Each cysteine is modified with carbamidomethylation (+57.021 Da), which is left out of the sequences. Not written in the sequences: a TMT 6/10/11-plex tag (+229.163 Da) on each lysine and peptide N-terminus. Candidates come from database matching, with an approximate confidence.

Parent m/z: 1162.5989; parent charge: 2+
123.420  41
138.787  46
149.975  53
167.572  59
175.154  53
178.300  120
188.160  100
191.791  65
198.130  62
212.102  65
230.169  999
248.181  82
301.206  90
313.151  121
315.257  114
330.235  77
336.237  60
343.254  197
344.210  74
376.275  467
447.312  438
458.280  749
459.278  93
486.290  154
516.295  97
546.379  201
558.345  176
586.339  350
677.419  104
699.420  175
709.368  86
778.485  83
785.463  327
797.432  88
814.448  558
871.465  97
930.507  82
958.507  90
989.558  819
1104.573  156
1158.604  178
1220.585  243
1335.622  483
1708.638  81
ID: LDQLDGSFDDPNTMVAK [almost certain]
Molecular formula: C95[13C]8H164N22[15N]2O34S
Calculated monoisotopic mass: 2323.1772 Da
Precursor mass error: +2.6 ppm
Cleavages seen: 13 of 16
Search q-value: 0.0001
Source protein: Protein Hook homolog 1 (Hook1, Q8BIL5)
Position in protein: 229-245
Fragment ions: 212.102 (int(PN)), 230.169 (whole tag), 313.151 (int(PNT)), 315.257 (a1), 343.254 (b1), 376.275 (y1), 447.312 (y2), 458.280 (b2), 546.379 (y3), 558.345 (a3), 586.339 (b3), 677.419 (y4), 699.420 (b4), 797.432 (b5-NH3), 814.448 (b5), 871.465 (b6), 930.507 (a7), 958.507 (b7), 989.558 (y7), 1104.573 (y8), 1220.585 (b9), 1335.622 (b10)

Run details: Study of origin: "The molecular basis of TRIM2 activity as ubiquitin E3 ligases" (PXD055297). Species listed for the study: Homo sapiens and Mus musculus. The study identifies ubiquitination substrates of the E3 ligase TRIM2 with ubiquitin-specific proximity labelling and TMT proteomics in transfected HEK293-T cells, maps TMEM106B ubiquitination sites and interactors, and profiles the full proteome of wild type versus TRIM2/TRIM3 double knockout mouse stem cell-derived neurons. Conditions of this sample: method: TMT isobaric labelling, high pH reversed-phase fractionation, nanoLC-MS/MS DDA; fraction: fraction 11. Proteins were proteolysed with trypsin. Peptide fragmentation: HCD.